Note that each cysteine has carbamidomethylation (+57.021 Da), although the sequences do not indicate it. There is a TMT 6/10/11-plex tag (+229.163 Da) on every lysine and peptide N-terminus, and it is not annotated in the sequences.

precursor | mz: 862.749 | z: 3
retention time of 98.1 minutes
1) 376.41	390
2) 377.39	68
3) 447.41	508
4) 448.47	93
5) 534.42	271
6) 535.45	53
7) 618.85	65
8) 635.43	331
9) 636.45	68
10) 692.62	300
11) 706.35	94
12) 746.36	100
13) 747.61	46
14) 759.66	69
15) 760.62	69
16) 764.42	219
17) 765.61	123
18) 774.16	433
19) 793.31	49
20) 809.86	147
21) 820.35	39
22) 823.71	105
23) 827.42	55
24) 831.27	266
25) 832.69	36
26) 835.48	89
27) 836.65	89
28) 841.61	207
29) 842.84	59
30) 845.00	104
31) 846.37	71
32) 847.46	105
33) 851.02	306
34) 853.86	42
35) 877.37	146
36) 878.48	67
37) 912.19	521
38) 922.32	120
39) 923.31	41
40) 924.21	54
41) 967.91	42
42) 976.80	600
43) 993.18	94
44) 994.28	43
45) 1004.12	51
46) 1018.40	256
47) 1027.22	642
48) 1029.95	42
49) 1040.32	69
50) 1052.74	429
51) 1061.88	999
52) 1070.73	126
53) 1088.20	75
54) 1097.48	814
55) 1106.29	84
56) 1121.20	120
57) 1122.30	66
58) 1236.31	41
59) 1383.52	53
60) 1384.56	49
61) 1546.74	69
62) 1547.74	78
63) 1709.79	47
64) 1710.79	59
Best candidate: AEEFSEAQDM(ox)YYLETSAK
Conf.: 99%
Modifications: oxidation on M10; Chemical formula: C108[13C]8H174N22[15N]2O40S; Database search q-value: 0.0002
What each peak is:
1) 376.41	390 [y1+]
2) 377.39	68 [y1+ M+1]
3) 447.41	508 [y2+]
4) 448.47	93 [y2+ M+1]
5) 534.42	271 [y3+]
6) 535.45	53 [y3+ M+1]
7) 618.85	65 [b9++]
8) 635.43	331 [y4+]
9) 636.45	68 [y4+ M+1]
10) 692.62	300 [b10++]
11) 706.35	94 [b4+]
12) 746.36	100 [y5-H2O+]
13) 747.61	46 [?]
14) 759.66	69 [?]
15) 760.62	69 [?]
16) 764.42	219 [y5+]
17) 765.61	123 [y5+ M+1]
18) 774.16	433 [b11++]
19) 793.31	49 [b5+]
20) 809.86	147 [?]
21) 820.35	39 [?]
22) 823.71	105 [?]
23) 827.42	55 [?]
24) 831.27	266 [?]
25) 832.69	36 [?]
26) 835.48	89 [?]
27) 836.65	89 [?]
28) 841.61	207 [?]
29) 842.84	59 [?]
30) 845.00	104 [?]
31) 846.37	71 [b12-H2O++]
32) 847.46	105 [?]
33) 851.02	306 [?]
34) 853.86	42 [?]
35) 877.37	146 [y6+]
36) 878.48	67 [y6+ M+1]
37) 912.19	521 [b13++]
38) 922.32	120 [b6+]
39) 923.31	41 [b6+ M+1]
40) 924.21	54 [?]
41) 967.91	42 [?]
42) 976.80	600 [b14++]
43) 993.18	94 [?]
44) 994.28	43 [?]
45) 1004.12	51 [?]
46) 1018.40	256 [b15-H2O++ or b15-NH3++]
47) 1027.22	642 [b15++]
48) 1029.95	42 [?]
49) 1040.32	69 [?]
50) 1052.74	429 [?]
51) 1061.88	999 [?]
52) 1070.73	126 [b16++]
53) 1088.20	75 [?]
54) 1097.48	814 [?]
55) 1106.29	84 [b17++]
56) 1121.20	120 [?]
57) 1122.30	66 [?]
58) 1236.31	41 [?]
59) 1383.52	53 [b10+]
60) 1384.56	49 [b10+ M+1]
61) 1546.74	69 [b11+]
62) 1547.74	78 [b11+ M+1]
63) 1709.79	47 [b12+]
64) 1710.79	59 [b12+ M+1]

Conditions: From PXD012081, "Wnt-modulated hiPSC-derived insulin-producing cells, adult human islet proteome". Material from Homo sapiens was analysed. Conditions of this sample: run type: fraction series; material: hiPSC-derived pancreatic endocrine cells and adult pancreatic islets (mixed in TMT pool); extract: basic pH reversed-phase peptide fraction. Protease used: trypsin. Spectra from Orbitrap Fusion, fragmentation method CID. Fragment tolerance: 0.5 m/z.